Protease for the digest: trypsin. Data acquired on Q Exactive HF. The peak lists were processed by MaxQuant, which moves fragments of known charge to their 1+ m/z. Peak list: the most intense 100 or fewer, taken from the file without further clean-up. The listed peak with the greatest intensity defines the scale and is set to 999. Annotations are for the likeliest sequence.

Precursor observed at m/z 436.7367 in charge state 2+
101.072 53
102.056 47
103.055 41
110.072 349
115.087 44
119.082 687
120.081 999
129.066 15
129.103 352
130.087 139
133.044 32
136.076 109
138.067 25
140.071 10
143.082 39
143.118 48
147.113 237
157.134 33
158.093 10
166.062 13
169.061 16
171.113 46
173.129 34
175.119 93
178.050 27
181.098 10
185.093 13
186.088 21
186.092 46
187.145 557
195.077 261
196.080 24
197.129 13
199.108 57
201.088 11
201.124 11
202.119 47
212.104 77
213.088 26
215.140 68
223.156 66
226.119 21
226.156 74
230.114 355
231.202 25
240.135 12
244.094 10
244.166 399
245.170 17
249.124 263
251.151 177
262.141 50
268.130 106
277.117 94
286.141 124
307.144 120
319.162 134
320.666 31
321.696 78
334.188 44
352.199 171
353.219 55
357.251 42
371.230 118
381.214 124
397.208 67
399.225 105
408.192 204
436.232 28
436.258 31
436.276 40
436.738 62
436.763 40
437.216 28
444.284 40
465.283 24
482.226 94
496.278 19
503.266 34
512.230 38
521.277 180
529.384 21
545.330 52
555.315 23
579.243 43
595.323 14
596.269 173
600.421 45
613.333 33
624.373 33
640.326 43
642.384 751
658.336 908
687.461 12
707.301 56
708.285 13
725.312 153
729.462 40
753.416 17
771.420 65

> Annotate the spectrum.
y1 +K = 147.113, y2 +C(cam) = 307.144, y3 +T = 408.192, y4 +L = 521.277, y5 +H = 658.336, y6 +L = 771.420, b2 +TL = 215.140, b3 +H = 352.199, b4 +L = 465.283, y1-H2O = 129.103, y1-NH3 = 130.087, y4-H2O = 503.266, y5-H2O = 640.326, y5-H2O^2+ = 320.666, y6-H2O = 753.416, b2-H2O = 197.129, b3-H2O = 334.188, a2 = 187.145, precursor^2+ = 436.738, int. HLTC(cam) = 512.230, Imm-H = 110.072, Imm-C(cam) = 133.044

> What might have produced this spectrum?
TLHLTC(cam)K, secure, 99%

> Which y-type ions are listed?
y1, y2, y3, y4, y5 and y6.

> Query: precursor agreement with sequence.
The error is +0.3 ppm, given a calculated m/z of 436.7366.

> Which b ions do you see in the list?
b2, b3 and b4.

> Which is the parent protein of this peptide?
Proteasome activator complex subunit 4 (Psme4, Q5SSW2), residues 705 to 711.